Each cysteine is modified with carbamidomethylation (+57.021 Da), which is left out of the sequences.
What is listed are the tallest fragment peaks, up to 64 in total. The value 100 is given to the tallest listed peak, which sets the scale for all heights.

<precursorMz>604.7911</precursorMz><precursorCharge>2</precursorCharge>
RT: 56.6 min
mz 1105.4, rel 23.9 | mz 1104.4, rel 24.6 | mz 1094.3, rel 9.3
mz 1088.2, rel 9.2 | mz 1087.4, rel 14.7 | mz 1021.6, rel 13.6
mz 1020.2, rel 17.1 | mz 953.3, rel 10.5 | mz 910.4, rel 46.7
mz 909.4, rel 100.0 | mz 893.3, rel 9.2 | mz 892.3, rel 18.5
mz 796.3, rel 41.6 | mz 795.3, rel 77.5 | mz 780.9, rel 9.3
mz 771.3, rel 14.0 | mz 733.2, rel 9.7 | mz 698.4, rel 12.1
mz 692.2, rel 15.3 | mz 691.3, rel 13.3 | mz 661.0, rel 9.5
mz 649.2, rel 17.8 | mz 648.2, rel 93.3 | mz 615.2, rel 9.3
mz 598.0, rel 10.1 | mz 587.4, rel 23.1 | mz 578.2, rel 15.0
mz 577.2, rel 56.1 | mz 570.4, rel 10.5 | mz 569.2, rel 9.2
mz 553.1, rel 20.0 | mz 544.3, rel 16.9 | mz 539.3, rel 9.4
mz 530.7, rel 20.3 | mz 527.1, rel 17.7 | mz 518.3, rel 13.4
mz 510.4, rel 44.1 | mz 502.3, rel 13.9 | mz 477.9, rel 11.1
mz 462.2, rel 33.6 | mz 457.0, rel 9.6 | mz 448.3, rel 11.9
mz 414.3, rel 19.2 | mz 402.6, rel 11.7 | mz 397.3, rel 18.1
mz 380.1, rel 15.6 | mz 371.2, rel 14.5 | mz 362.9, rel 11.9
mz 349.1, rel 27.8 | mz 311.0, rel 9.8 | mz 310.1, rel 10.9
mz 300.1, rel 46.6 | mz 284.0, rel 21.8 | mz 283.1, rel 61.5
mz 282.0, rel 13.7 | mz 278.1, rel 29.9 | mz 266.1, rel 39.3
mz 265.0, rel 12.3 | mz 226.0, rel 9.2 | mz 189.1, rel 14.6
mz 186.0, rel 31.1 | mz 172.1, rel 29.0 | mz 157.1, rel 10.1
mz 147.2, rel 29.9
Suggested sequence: NGQNFADLAMK - very high
Mods: none
Formula: C51H81N15O17S
Calculated mass: 1207.5656 Da
Intensity explained: 54%
Backbone bonds with an ion: 9 of 10
From protein: PPIC-type PPIASE domain protein (HMPREF0389_00275, D6GRR9)
Neutral mass: 1207.568 Da
Stretches of unproven order: N1-G2
Peak identities: y1 (147.2), b2 (172.1), y2 (278.1), b3-H2O (282.0), b3-NH3 (283.1), b3 (300.1), y3 (349.1), y4 (462.2), y9-H2O^2 (510.4), b5-NH3 (544.3), y5 (577.2), y5 13C (578.2), b6-NH3 (615.2), y6 (648.2), y6 13C (649.2), y7 (795.3), y7 13C (796.3), y8 (909.4), y8 13C (910.4)

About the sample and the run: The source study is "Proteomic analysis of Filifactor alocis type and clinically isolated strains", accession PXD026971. The specimen is from Filifactor alocis. Proteolysis was carried out with trypsin. The spectra come from Orbitrap Fusion, and fragmentation was by HCD. Expect fragment mass errors of up to 0.5 m/z.